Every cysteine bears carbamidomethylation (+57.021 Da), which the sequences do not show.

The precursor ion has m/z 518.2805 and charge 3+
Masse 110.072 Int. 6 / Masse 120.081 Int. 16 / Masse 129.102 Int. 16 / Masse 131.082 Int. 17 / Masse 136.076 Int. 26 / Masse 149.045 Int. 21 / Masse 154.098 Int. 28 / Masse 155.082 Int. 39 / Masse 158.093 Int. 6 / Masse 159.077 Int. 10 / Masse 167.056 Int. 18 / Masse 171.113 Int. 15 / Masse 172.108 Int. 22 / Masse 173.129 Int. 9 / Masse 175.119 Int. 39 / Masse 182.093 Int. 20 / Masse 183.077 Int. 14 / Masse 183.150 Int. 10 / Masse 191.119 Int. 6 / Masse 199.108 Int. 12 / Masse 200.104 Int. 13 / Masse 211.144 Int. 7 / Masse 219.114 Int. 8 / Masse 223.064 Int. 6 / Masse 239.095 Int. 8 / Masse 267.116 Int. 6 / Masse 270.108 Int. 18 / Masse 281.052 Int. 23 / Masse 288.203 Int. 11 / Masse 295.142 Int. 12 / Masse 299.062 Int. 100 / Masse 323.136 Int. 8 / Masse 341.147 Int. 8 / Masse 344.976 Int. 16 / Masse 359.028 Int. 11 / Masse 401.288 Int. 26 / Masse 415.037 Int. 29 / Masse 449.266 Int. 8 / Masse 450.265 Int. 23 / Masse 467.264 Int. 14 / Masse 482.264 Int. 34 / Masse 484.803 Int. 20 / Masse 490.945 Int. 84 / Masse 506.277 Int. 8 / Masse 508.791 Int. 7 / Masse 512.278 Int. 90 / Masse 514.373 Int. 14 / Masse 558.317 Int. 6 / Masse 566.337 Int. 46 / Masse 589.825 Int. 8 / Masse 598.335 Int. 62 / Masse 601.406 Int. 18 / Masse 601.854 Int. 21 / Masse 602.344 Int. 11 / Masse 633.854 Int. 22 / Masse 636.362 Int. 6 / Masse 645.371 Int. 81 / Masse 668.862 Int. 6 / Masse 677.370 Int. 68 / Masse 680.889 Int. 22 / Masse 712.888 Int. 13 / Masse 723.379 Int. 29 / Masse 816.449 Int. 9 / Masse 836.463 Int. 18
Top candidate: QASAYRQM(+15.99)SLLLR, probability 99%
PTMs: oxidation on M8; Molecular formula: C66H113N21O20S; Cleavages seen: 9 of 12; Organism: Ectocarpus siliculosus; Precursor neutral mass: 1551.820 Da
Assignments:
| m/z | ion |
|---|---|
| 136.076 | imm Y |
| 158.093 | y1-NH3 |
| 172.108 | a2 |
| 175.119 | y1 |
| 182.093 | b2-H2O |
| 183.077 | b2-NH3 |
| 200.104 | b2 |
| 270.108 | b3-NH3 |
| 288.203 | y2 |
| 341.147 | b4-NH3 |
| 401.288 | y3 |
| 512.278 | precursor-H2O^3 |
| 514.373 | y4 |
| 566.337 | y9-CH4SO^2 |
| 589.825 | y9-NH3^2 |
| 598.335 | y9^2 |
| 601.406 | y5 |
| 601.854 | y10-CH4SO^2 |
| 633.854 | y10^2 |
| 645.371 | y11-CH4SO^2 |
| 668.862 | y11-NH3^2 |
| 677.370 | y11^2 |
| 680.889 | y12-CH4SO^2 |
| 712.888 | y12^2 |

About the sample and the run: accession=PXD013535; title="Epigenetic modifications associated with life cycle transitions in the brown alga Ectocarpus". This one is from Ectocarpus siliculosus. Experimental condition: strain: Ec32; material: histones from isolated nuclei; extract: acid-extracted histones, SDS-PAGE gel band, protease digest. Protein digestion was performed with trypsin. Setup: Q Exactive HF-X, HCD.